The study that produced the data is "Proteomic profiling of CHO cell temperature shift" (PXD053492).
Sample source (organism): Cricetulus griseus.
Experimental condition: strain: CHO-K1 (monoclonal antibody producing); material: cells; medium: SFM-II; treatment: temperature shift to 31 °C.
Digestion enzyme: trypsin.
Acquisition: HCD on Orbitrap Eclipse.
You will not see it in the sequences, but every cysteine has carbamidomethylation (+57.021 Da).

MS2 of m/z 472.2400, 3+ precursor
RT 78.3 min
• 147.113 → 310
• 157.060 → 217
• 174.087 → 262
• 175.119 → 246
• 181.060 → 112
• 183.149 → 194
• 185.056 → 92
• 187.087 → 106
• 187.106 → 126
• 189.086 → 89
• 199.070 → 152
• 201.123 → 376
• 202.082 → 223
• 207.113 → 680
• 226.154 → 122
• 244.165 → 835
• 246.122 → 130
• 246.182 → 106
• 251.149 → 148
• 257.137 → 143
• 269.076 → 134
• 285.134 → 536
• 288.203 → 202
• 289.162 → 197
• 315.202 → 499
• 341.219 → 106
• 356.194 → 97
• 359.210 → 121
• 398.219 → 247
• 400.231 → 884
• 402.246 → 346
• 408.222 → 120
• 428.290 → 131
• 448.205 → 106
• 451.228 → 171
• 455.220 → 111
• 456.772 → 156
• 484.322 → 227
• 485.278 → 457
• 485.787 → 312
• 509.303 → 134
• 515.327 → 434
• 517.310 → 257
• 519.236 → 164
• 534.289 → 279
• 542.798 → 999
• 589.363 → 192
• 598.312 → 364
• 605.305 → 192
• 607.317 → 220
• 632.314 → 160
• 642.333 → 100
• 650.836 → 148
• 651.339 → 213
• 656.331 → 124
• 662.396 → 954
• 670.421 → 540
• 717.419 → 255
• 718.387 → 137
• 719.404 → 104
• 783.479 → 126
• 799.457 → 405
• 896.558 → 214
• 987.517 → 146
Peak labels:
175.119	y1 +R
289.162	y2 +N
402.246	y3 +L
515.327	y4 +L
662.396	y5 +F
799.457	y6 +H
400.231	y6++
456.772	y7++ +I
485.278	y8++ +G
542.798	y9++ +N[+0.9840]
607.317	y10++ +E
650.836	y11++ +S
202.082	b2 +NS
534.289	y9-NH3++
598.312	y10-H2O++
185.056	b2-NH3
174.087	a2
251.149	IH internal
257.137	HF-CO internal
285.134	HF internal
341.219	LLN internal
398.219	IHF internal
651.339	y11++ iso1
Hits:
#1 NSEN[+0.9840]GIHFLLNR, 0.99
Formula: C61H95N19O20; Theoretical neutral mass: 1413.7001 Da; Error: -1.3 ppm; Matched intensity: 48%; Measured neutral mass: 1413.698 Da; Residues the ladder does not order: none